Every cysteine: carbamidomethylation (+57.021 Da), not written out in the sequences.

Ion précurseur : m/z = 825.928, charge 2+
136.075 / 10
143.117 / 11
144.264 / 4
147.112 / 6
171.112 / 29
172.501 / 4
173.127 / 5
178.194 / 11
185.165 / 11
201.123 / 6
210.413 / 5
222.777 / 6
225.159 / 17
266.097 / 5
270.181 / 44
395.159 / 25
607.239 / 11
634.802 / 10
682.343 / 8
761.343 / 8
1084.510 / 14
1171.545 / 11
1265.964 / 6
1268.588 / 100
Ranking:
- VAVLPSSTDVSCLFR, 0.90
Monoisotopic mass: 1649.8447 Da; Backbone bonds with an ion: 6 of 14; Protein match: Protein WWC2 (WWC2, Q6AWC2); Organism: Homo sapiens; Neutral mass: 1649.841 Da
Fragment matches: 143.12 a2 | 171.11 b2 | 270.18 b3 | 634.80 y11++ | 682.34 y5 | 1084.51 y9 | 1171.55 y10 | 1268.59 y11

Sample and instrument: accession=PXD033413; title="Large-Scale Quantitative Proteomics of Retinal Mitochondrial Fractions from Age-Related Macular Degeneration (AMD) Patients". Taxonomy: Homo sapiens. Conditions of this sample: material: retinal pigment epithelium, organelle-enriched fraction; clinical group: early AMD (Minnesota Grading System stage 2). Protease used: trypsin. MS/MS acquired on Orbitrap Fusion Lumos.